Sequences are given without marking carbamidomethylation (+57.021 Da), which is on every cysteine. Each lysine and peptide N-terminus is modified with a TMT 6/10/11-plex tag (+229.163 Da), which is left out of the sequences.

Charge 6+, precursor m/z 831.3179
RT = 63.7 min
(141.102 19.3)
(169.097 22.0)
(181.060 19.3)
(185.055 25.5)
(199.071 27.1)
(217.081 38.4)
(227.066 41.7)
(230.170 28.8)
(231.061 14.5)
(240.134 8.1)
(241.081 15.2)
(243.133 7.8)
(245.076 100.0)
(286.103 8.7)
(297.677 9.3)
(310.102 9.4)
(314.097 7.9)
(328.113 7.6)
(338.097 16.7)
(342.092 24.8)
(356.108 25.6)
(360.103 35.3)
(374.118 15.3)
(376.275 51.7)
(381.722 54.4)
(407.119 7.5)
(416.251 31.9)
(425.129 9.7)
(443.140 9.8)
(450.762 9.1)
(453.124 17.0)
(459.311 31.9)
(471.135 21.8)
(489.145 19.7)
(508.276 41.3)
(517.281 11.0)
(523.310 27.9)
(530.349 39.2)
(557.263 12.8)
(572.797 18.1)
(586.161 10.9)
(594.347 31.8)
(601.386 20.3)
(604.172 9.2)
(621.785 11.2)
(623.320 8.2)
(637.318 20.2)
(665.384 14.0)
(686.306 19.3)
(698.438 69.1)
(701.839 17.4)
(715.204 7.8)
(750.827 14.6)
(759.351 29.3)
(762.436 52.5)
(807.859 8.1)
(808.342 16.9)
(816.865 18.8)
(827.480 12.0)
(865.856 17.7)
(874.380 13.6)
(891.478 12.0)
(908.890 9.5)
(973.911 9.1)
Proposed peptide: KEDS(+79.97)DEEEDDDS(+79.97)EEDEEDDEDEDEDEDEIEPAAM(+15.99)K
ID confidence: probable, 90%
Close rivals: n/a
Modifications: phosphorylation on S4, phosphorylation on S12 and oxidation on M34 | Molecular formula: C182[13C]12H293N40[15N]3O103P2S | Theoretical neutral mass: 4981.8521 Da | Mass error: +2.3 ppm | Backbone bonds with an ion: 13 of 34 | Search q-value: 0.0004 | Source protein: Nucleolin (NCL, P19338) | Residues: 142-176 | Protein's organism: Homo sapiens | Measured neutral mass: 4981.864 Da
Matched peaks:
| m/z | ion |
|---|---|
| 698.44 | y5-CH4SO |
| 381.72 | y5^2 |
| 762.44 | y5 |
| 376.28 | y1 |
| 508.28 | b5-H3PO4^2 |
| 530.35 | y3-CH4SO |
| 360.10 | internal EDD |
| 459.31 | y2-CH4SO |
| 416.25 | b3^2 |
| 594.35 | y3 |
| 759.35 | b9-H3PO4^2 |
| 230.17 | whole tag |
| 523.31 | y2 |
| 356.11 | internal DEE-H2O |
| 342.09 | internal EDD-H2O |
| 601.39 | y4-CH4SO |
| 637.32 | b7-H3PO4^2 |
| 489.15 | internal EEDD |
| 686.31 | b7^2 |
| 816.87 | b10-H3PO4^2 |
| 572.80 | b6-H3PO4^2 |
| 865.86 | b10^2 |
| 701.84 | b8-H3PO4^2 |
| 808.34 | b9^2 |
| 374.12 | internal DEE |
| 750.83 | b8^2 |
| 665.38 | y4 |
| 874.38 | b11-H3PO4^2 |
| 557.26 | b5^2 |
| 827.48 | y6-CH4SO |
| 891.48 | y6 |
| 621.79 | b6^2 |
| 297.68 | y3^2 |
| 450.76 | b4-H3PO4^2 |
| 240.13 | internal PAA |

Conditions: Sample origin: Homo sapiens. Tryptic phosphopeptides enriched by Fe(III)-IMAC, TMT 10-plex labeled, mixed, high pH C18 fractionated; nano LC-MS/MS on Q Exactive, MS2-based TMT quantitation. Conditions of this sample: material: biliary tract cancer cells; strain: KKU-100; time: 15 min; extract: Fe(III)-IMAC phosphopeptide enrichment. Protease: trypsin. Acquisition instrument: Q Exactive.